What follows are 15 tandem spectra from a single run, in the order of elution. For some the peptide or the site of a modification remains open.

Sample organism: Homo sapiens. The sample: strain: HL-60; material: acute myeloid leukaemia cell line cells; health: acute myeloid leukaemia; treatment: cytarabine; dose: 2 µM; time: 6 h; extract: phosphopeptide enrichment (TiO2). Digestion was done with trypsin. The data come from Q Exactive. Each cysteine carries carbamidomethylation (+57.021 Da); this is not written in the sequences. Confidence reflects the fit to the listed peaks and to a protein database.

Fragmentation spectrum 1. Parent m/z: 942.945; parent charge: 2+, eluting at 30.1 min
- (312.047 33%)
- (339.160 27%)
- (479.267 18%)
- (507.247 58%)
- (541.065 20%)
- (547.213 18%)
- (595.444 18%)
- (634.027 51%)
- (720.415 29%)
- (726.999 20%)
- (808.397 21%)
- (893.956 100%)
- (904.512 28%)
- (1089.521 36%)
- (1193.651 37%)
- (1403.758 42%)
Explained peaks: y10 (1089.521) | b4 (339.160) | b6 +PA (507.247) | y7-H3PO4 (720.415) | y9-H3PO4 (904.512) | y12-H3PO4 (1193.651) | prec-H3PO4^2 (893.956)
Top hit: [-17.0265]-QGLGPASTTSPSPGPRS[+79.9663]PK
Conf.: 0.80
Not ruled out: [-17.0265]-QGLGPASTTSPS[+79.9663]PGPRSPK [0.05]
Protein's organism: Homo sapiens

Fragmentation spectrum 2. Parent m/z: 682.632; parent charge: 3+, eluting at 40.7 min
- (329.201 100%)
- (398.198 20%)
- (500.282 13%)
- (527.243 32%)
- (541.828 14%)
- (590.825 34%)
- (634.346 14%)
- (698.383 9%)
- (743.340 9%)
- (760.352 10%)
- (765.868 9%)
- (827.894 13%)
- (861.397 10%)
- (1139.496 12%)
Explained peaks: y7 (760.352) | y8 +T (861.397) | y10 +DY (1139.496) | y7-NH3 (743.340) | b4-H3PO4 (398.198) | internal PNSLD (527.243)
Top hit: S[+79.9663]QSLPNSLDYTQTSDPGR
Conf.: 0.25
Not ruled out: SQS[+79.9663]LPNSLDYTQTSDPGR [0.20]; SQSLPNS[+79.9663]LDYTQTSDPGR [0.10]

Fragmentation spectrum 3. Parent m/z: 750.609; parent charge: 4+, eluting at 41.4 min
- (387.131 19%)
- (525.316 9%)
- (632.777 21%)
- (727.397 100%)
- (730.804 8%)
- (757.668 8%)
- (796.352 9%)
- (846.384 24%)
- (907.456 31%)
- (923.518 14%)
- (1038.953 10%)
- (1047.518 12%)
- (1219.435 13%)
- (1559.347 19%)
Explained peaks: y6 (727.397) | y8 +PV (923.518) | b14^2 (796.352) | b18^2 (1038.953) | b13-H2O^2 (730.804) | internal PCE (387.131)
Top hit: AKDTSS[+79.9663]EEVNLSHIVPCEPVPEEKPK
Conf.: 0.15
Not ruled out: AKDTS[+79.9663]SEEVNLSHIVPCEPVPEEKPK [0.15]; AKDTSSEEVNLS[+79.9663]HIVPCEPVPEEKPK [0.10]; AKDT[+79.9663]SSEEVNLSHIVPCEPVPEEKPK [0.10]

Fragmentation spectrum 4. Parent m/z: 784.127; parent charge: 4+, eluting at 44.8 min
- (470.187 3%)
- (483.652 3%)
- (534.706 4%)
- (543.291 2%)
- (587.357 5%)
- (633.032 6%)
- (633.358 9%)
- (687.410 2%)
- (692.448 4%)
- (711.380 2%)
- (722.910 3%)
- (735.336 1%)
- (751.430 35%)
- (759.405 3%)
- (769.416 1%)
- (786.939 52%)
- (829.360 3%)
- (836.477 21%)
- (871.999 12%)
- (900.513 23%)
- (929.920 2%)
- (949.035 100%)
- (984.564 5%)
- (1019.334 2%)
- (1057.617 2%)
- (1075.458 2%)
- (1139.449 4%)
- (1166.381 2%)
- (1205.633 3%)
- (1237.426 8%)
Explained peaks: y6 (692.448) | y10^2 (587.357) | y12^2 +AE (687.410) | y13^2 +A (722.910) | y14^2 +G (751.430) | y15^2 +A (786.939) | y16^2 +V (836.477) | y17^2 +A (871.999) | y18^2 +G (900.513) | y19^2 +P (949.035) | y19^3 (633.032) | y20^2 +A (984.564) | b8^2 (483.652) | b10 +AE (1166.381) | b11 +A (1237.426) | y9-NH3 (1057.617) | b9-H2O (1019.334) | b9-H3PO4^2 (470.187) | b10-H3PO4^2 (534.706) | b11-H3PO4 (1139.449)
Top hit: EM[+15.9949]AHGS[+79.9663]QEAEAPGAVAGAAEVPREPPILPR
Conf.: 0.90
Not ruled out: none
Molecular formula: C130H210N39O47PS
Calculated monoisotopic mass: 3132.4700 Da
Protein's organism: Homo sapiens

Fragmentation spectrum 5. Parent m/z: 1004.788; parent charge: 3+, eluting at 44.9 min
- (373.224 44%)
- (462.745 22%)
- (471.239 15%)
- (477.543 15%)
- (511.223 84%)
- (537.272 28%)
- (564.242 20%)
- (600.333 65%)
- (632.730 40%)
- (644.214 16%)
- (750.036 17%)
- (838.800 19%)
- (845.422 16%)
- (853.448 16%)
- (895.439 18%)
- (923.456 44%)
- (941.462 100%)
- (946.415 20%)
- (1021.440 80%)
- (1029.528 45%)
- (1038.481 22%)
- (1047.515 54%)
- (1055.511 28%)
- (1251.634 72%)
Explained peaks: y3 +PTR (373.224) | y9 (941.462) | y9^2 (471.239) | y10 +N (1055.511) | y12 +PV (1251.634) | b6 (564.242) | b9 +PLA (845.422) | y9-H2O (923.456) | y10-NH3 (1038.481) | b11-H3PO4 (1029.528)
Top hit: HGGSPQPLATT[+79.9663]PLS[+79.9663]QEPVNPPSEASPTR
Conf.: 0.35
Not ruled out: HGGSPQPLAT[+79.9663]TPLS[+79.9663]QEPVNPPSEASPTR [0.15]; HGGS[+79.9663]PQPLATTPLS[+79.9663]QEPVNPPSEASPTR [0.15]; HGGSPQPLAT[+79.9663]T[+79.9663]PLSQEPVNPPSEASPTR [0.10]

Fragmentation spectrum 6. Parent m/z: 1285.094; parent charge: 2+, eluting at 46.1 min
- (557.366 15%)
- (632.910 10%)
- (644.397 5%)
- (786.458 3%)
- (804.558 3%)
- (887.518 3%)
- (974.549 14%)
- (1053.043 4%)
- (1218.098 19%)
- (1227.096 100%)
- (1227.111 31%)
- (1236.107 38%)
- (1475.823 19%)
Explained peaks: y5 (557.366) | y6 +S (644.397) | y9 +TAA (887.518) | y10 +S (974.549) | y15 (1475.823) | prec-H3PO4^2 (1236.107)
Top hit: SSSSSS[+79.9663]QPEHSAMLVSTAASPSLIK
Conf.: 0.15
Not ruled out: S[+79.9663]SSSSSQPEHSAMLVSTAASPSLIK [0.15]; SS[+79.9663]SSSSQPEHSAMLVSTAASPSLIK [0.15]; SSS[+79.9663]SSSQPEHSAMLVSTAASPSLIK [0.15]

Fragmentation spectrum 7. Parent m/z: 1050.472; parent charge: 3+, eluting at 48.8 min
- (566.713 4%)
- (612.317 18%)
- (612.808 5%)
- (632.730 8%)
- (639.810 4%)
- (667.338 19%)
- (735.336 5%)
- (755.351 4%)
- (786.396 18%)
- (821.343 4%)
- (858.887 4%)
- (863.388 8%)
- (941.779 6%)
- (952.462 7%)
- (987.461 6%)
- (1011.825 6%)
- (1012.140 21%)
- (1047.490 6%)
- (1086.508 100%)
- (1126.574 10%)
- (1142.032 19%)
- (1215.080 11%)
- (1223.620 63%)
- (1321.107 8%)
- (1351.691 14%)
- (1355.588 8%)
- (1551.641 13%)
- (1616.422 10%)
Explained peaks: y7 (786.396) | y10 +PKD (1126.574) | y11 +P (1223.620) | y11^2 (612.317) | y12 +Q (1351.691) | y17^2 (987.461) | y19^2 +PT (1086.508) | y12-H2O^2 (667.338) | y20-NH3^2 (1142.032)
Top hit: QTLS[+79.9663]PDQQPTAWSYDQPPKDSPLGPCR
Conf.: 0.80
Not ruled out: QT[+79.9663]LSPDQQPTAWSYDQPPKDSPLGPCR [0.10]
Protein's organism: Homo sapiens

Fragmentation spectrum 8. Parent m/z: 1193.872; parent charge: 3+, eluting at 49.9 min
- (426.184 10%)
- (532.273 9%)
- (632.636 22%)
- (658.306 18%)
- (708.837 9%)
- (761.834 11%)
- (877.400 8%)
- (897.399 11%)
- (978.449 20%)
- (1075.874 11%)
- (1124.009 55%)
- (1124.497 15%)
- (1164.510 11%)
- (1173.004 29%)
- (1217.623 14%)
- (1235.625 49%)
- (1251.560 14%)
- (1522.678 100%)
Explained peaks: y4 (532.273) | y7 +ETD (877.400) | y8 +T (978.449) | y9 +W (1164.510) | y10 +S (1251.560) | y13 +PSS (1522.678) | y13^2 (761.834) | y16^2 +PSS (897.399) | y20^2 (1124.497) | y21^2 +P (1173.004) | b13 (1235.625) | y21-H3PO4^2 (1124.009) | b13-H2O (1217.623)
Top hit: EAKPGAAEPEVGVPSSLS[+79.9663]PSSPSSSWTETDVEER
Conf.: 0.40
Not ruled out: EAKPGAAEPEVGVPSS[+79.9663]LSPSSPSSSWTETDVEER [0.10]

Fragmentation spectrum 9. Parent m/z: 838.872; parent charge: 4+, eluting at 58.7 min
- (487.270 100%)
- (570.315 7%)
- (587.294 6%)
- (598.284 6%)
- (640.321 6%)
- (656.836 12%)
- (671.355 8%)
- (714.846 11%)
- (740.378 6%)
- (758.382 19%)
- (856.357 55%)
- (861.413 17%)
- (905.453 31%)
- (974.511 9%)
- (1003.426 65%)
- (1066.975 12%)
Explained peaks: y5 (487.270) | y8 +STT[+79.9663] (856.357) | y9 +F (1003.426) | b6 (587.294) | y7-H3PO4 (671.355) | y8-H3PO4 (758.382) | y9-H3PO4 (905.453) | b7-H2O (640.321)
Top hit: TVAISDAAQLPHDYCTT[+79.9663]PGGTLFSTT[+79.9663]PGGTR
Conf.: 0.20
Not ruled out: TVAIS[+79.9663]DAAQLPHDYCTTPGGTLFSTT[+79.9663]PGGTR [0.05]; TVAISDAAQLPHDY[+79.9663]CTTPGGTLFSTT[+79.9663]PGGTR [0.05]; T[+79.9663]VAISDAAQLPHDYCTTPGGTLFSTT[+79.9663]PGGTR [0.05]

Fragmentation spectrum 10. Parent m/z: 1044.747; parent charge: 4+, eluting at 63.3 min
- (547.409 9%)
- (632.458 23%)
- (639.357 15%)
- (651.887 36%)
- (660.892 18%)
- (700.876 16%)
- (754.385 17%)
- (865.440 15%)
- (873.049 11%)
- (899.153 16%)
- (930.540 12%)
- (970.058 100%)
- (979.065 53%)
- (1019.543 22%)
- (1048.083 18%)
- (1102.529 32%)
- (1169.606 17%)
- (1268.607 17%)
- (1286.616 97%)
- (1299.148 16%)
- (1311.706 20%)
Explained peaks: -
Top hit: no reliable match

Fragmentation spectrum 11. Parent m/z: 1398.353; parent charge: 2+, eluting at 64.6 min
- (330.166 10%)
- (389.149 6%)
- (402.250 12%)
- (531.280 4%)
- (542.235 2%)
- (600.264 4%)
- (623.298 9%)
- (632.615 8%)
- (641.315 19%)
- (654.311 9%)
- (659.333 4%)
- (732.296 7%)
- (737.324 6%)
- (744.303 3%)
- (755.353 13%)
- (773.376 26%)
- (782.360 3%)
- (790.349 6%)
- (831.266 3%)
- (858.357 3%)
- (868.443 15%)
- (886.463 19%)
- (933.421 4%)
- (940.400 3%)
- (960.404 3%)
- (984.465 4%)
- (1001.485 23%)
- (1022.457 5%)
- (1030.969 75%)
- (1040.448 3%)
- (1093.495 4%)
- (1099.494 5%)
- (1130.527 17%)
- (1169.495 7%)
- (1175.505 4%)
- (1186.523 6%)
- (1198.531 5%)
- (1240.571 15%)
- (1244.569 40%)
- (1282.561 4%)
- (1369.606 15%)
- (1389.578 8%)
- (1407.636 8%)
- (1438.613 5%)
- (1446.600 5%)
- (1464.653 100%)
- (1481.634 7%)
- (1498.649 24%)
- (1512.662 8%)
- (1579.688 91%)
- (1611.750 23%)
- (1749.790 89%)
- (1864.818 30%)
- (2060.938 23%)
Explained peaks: -
Top hit: unknown

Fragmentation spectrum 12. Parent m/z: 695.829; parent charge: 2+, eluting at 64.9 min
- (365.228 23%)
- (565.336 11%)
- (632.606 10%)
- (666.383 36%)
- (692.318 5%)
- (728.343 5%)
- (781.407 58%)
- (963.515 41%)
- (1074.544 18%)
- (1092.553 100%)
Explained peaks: y5 (565.336) | y6 +T (666.383) | y7 +D (781.407) | y9-H3PO4 (963.515) | y10-H3PO4 (1092.553) | b7-H3PO4 (728.343)
Top hit: SLES[+79.9663]LDTSLFAK
Conf.: 0.90
Not ruled out: none
Molecular formula: C58H96N13O24P
Calculated monoisotopic mass: 1389.6429 Da
Protein's organism: Homo sapiens

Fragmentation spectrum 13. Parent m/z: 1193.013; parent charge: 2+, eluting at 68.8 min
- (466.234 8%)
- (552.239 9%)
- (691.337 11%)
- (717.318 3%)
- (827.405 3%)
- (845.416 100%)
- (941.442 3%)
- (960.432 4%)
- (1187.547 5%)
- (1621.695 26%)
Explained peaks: y4 (466.234) | y7 +PGA (691.337) | y9 +PG (845.416) | y10 +D (960.432) | y17 (1621.695) | y9-H2O (827.405)
Top hit: S[+79.9663]WPLSISDSDSGLDPGPGAGDFK
Conf.: 0.40
Not ruled out: SWPLS[+79.9663]ISDSDSGLDPGPGAGDFK [0.20]

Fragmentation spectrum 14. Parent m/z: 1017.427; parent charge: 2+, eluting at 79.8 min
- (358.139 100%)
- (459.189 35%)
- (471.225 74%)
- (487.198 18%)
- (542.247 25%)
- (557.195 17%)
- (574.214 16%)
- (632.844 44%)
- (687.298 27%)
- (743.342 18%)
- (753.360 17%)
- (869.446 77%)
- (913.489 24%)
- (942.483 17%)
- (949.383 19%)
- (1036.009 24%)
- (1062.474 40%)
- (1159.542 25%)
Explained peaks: b3 +NEN (358.139) | b4 +L (471.225) | b5 +A (542.247) | y8-H3PO4 (949.383) | y9-H3PO4 (1062.474)
Top hit: NENLAANFLLS[+79.9663]QNFDDE
Conf.: 0.90
Not ruled out: none
Molecular formula: C84H125N22O35P
Calculated monoisotopic mass: 2032.8415 Da
Protein's organism: Homo sapiens

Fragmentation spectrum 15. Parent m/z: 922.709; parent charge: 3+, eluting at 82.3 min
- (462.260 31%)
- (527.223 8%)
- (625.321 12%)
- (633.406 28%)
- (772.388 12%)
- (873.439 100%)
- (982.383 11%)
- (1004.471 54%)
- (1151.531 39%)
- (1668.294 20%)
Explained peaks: y4 (462.260) | y5 +Y (625.321) | y6 +F (772.388) | y7 +T (873.439) | y8 +M (1004.471) | y9 +F (1151.531)
Top hit: [+42.0106]-AASGES[+79.9663]GTSGGGGSTEEAFMTFYSEVK
Conf.: 0.10
Not ruled out: [+42.0106]-AASGESGTSGGGGS[+79.9663]TEEAFMTFYSEVK [0.10]; [+42.0106]-AASGESGTS[+79.9663]GGGGSTEEAFMTFYSEVK [0.10]; [+42.0106]-AAS[+79.9663]GESGTSGGGGSTEEAFMTFYSEVK [0.10]